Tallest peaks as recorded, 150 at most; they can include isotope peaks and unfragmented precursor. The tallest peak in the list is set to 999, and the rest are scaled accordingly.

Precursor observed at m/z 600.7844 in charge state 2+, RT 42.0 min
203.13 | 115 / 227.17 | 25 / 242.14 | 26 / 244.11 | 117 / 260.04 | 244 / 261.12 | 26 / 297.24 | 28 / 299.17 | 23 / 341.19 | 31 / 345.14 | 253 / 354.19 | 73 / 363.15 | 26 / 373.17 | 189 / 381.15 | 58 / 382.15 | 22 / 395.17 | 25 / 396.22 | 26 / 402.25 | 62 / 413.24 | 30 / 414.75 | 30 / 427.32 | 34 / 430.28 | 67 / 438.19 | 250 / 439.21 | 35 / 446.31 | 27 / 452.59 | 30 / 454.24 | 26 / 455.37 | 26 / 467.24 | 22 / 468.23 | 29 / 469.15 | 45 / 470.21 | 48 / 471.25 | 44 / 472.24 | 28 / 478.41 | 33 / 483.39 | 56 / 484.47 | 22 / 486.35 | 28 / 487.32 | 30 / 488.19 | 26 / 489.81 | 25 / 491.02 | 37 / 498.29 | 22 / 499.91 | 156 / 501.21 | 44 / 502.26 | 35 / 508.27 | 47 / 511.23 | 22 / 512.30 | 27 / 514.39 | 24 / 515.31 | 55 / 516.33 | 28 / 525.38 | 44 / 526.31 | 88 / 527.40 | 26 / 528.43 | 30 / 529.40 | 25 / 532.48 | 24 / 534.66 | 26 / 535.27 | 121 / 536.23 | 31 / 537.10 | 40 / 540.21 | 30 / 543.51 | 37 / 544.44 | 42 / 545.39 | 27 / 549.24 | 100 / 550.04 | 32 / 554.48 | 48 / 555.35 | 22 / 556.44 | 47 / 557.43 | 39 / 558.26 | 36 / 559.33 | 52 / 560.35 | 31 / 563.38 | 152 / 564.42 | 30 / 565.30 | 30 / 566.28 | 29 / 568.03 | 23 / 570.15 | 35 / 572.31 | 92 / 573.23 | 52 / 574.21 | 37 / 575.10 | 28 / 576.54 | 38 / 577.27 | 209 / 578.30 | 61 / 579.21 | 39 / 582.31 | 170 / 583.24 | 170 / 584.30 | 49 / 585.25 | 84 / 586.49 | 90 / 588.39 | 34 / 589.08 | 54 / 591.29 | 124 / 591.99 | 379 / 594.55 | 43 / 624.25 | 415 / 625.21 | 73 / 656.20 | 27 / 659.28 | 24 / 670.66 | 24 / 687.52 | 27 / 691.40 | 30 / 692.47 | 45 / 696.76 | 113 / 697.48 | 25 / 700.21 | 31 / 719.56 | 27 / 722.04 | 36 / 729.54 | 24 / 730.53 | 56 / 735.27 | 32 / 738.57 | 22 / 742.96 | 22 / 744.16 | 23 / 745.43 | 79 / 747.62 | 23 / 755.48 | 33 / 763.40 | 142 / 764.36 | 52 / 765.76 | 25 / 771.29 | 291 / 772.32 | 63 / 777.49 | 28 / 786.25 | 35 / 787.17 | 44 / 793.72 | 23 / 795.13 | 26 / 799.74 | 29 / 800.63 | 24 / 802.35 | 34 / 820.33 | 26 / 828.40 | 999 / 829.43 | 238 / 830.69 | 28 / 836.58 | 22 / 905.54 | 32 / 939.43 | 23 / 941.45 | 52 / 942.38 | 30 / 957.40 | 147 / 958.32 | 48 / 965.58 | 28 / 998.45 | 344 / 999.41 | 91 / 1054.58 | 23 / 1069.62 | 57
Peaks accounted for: 244.11: y3; 381.15: y4; 438.19: y5; 624.25: y6; 771.29: y7; 828.40: y8; 941.45: y9; 998.45: y10; 499.91: y10++; 535.27: y11++; 203.13: b2; 260.04: b3; 373.17: b4; 430.28: b5; 577.27: b6; 763.40: b7; 820.33: b8; 957.40: b9; 563.38: b11++; 802.35: b8-H2O; 939.43: b9-H2O; 345.14: a4; 402.25: a5; 549.24: a6; 591.99: precursor-H2O++; 439.21: y5 13C; 578.30: b6 13C; 625.21: y6 13C; 764.36: b7 13C; 772.32: y7 13C; 829.43: y8 13C; 942.38: y9 13C; 958.32: b9 13C; 999.41: y10 13C
What it could be:
1) MAGLGFWGHPAG, probability 99%
Modifications: none | Molecular formula: C56H77N15O13S | Matched intensity: 56% | Backbone bonds with an ion: 10 of 11 | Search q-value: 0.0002 | Termini: one end was not made by the enzyme | Residues the ladder does not order: P10-A11

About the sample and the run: Sample details: run type: standard; material: synthetic tryptic peptide pool. The measurements used Orbitrap Fusion ETD as the mass spectrometer and CID for fragmentation. Fragment tolerance: 0.5 m/z. Material: synthetic peptides.